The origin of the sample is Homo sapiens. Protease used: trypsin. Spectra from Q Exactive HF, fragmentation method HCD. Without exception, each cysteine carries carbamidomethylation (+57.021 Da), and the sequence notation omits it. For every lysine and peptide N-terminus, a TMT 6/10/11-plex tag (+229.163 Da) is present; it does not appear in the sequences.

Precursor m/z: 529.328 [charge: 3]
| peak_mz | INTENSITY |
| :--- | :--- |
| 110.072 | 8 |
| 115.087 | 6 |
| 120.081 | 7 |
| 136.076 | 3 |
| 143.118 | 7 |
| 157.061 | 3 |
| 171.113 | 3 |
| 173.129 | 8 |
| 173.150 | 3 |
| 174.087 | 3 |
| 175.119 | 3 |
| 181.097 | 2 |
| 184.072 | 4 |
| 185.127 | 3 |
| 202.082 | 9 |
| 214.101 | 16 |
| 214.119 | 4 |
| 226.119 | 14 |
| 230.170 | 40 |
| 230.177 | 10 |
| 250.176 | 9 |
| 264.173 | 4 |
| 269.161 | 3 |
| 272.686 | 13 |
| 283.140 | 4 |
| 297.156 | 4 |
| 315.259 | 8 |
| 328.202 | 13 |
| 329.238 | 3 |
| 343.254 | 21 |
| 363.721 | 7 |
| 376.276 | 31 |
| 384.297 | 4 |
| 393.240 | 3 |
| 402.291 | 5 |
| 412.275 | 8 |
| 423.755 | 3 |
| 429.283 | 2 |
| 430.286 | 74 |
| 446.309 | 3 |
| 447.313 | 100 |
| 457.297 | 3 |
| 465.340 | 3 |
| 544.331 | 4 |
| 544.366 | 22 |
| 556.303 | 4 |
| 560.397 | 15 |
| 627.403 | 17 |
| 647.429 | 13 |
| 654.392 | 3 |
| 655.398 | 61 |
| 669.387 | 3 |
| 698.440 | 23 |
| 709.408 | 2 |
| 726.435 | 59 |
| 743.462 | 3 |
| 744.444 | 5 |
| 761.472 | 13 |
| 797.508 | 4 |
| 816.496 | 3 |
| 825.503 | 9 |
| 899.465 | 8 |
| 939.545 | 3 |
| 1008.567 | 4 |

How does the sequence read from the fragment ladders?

The 3+ precursor ion, m/z 529.328, has neutral mass 1584.962 Da.

y series, C-terminal end first, starting from the mass of water plus a proton (19.018):
y1 376.276: +357.258 = K(+229.16)
y2 447.313: +71.037 = A
y3 560.397: +113.084 = L/I
y4 647.429: +87.032 = S
y5 761.472: +114.043 = N
Delta (MH+ - last y): 824.50 = an unresolved gap

Start at 1.007 (a proton) and follow the b series from the N-terminus:
b1 343.254: +342.247 = L/I with the terminal +229.16
b2 430.286: +87.032 = S
b4 655.398: +225.112 = a gap consistent with P + Q
b5 726.435: +71.037 = A
b6 825.503: +99.068 = V
b7 939.545: +114.042 = N

Partial sequence: LS[gap 225.112]AVNSLAK. Leu and Ile weigh the same, so both are written L.

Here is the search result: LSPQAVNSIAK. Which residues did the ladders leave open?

225.112: PQ, 225.111 by calculation
Its calculated mass is 1584.960 Da, and the precursor gives 1584.962.

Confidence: 99%
Peak annotations:
143.12 int. AV-CO
171.11 int. AV
174.09 int. NS-CO
184.07 int. NS-H2O
185.13 int. IA
202.08 int. NS
214.12 int. VN
226.12 int. PQ
230.17 intact tag
297.16 int. PQA
315.26 a1+
343.25 b1+
376.28 y1+
402.29 a2+
412.28 b2-H2O+
430.29 b2+
447.31 y2+
560.40 y3+
627.40 a4+
647.43 y4+
655.40 b4+
698.44 a5+
709.41 b5-NH3+
726.44 b5+
743.46 y5-H2O+
744.44 y5-NH3+
761.47 y5+
797.51 a6+
825.50 b6+
939.55 b7+
1008.57 b8-H2O+